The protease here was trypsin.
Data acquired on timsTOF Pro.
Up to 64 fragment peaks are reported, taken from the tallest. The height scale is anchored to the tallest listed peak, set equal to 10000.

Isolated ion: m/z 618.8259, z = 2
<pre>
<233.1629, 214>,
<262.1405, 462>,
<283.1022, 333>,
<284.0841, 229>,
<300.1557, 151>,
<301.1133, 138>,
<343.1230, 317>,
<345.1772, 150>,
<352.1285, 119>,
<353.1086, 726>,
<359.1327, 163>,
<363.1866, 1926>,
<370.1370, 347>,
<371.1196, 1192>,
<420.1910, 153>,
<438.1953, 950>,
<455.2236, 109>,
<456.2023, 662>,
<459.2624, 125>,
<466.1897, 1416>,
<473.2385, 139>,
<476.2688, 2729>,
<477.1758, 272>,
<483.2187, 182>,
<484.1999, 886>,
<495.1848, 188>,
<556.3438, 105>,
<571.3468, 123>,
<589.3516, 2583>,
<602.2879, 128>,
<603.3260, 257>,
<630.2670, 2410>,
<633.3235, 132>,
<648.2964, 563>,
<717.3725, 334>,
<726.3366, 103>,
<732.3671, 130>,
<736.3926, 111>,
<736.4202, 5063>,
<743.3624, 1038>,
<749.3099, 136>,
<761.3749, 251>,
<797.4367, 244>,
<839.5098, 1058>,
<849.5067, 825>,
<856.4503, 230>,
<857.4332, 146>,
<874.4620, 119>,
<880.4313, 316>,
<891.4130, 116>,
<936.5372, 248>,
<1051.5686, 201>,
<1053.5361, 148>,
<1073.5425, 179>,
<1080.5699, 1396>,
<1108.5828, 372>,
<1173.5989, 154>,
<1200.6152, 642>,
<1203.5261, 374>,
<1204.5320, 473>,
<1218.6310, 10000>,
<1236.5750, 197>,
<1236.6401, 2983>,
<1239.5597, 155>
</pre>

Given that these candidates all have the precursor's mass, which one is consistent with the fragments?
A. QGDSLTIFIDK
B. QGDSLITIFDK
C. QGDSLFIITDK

C, QGDSLFIITDK. Series b and y, matched ions: 8 for A, 7 for B and 13 for C.

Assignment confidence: 99%
Matched peaks: 736.4202 (y6), 1236.6401 (precursor), 476.2688 (y4), 589.3516 (y5), 363.1866 (y3), 371.1196 (b4-NH3), 743.3624 (b7-H2O), 484.1999 (b5-NH3), 849.5067 (y7), 648.2964 (b6), 262.1405 (y2), 1108.5828 (y10), 370.1370 (b4-H2O), 283.1022 (b3-H2O), 761.3749 (b7), 936.5372 (y8), 856.4503 (b8-H2O), 284.0841 (b3-NH3), 1051.5686 (y9), 483.2187 (b5-H2O), 345.1772 (y3-H2O), 857.4332 (b8-NH3), 301.1133 (b3), 571.3468 (y5-H2O), 874.4620 (b8)